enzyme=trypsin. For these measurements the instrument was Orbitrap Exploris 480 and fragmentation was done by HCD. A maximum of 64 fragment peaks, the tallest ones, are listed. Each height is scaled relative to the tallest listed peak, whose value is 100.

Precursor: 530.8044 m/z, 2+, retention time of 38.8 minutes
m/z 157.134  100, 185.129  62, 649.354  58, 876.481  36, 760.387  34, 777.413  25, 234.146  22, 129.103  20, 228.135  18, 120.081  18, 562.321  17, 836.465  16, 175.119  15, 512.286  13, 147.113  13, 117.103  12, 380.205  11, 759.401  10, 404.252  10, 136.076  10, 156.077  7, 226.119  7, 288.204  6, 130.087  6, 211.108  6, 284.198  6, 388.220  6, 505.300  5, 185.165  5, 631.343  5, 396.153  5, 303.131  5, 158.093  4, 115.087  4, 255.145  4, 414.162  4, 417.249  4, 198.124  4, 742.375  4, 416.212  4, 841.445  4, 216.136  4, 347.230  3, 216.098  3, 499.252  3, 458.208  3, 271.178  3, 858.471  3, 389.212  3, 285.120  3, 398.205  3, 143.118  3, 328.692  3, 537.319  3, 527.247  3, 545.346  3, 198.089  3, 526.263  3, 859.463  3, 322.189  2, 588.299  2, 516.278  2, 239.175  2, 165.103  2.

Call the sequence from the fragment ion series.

At charge 2+, a precursor m/z of 530.8044 gives a neutral mass of 1059.594 Da.

Beginning at water plus a proton (19.018), read the y ions from the C-terminus:
y1 147.113: +128.095 = K
y2 234.146: +87.033 = S
y3 347.230: +113.084 = L/I
y4 404.252: +57.022 = G
y5 505.300: +101.048 = T
y6 562.321: +57.021 = G
y7 649.354: +87.033 = S
y8 777.413: +128.059 = Q
y9 876.481: +99.068 = V
End of the y ladder to MH+: 184.12 = maybe A + L/I; order not shown

Here is the b series, read from the N-terminus and starting from a proton (1.007):
b2 185.129: +184.122 = maybe A + L/I; order not shown
b3 284.198: +99.069 = V

Reading, N- to C-terminus: [gap 184.122]VQSGTGLSK (unresolved stretches are given as masses). I and L are not distinguished.

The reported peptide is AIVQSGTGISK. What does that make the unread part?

Gap 184.122 -> AI (184.121)
Calculated mass 1059.592 Da; observed 1059.594 Da.

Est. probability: 99%
Interpreted peaks:
147.113 y1
234.146 y2
347.230 y3
404.252 y4
505.300 y5
562.321 y6
649.354 y7
777.413 y8
389.212 y8 2+
876.481 y9
185.129 b2
284.198 b3
129.103 y1-H2O
130.087 y1-NH3
216.136 y2-H2O
631.343 y7-H2O
759.401 y8-H2O
760.387 y8-NH3
380.205 y8-H2O 2+
858.471 y9-H2O
157.134 a2
198.089 internal QS-H2O
216.098 internal QS
228.135 internal VQ
303.131 internal SGTG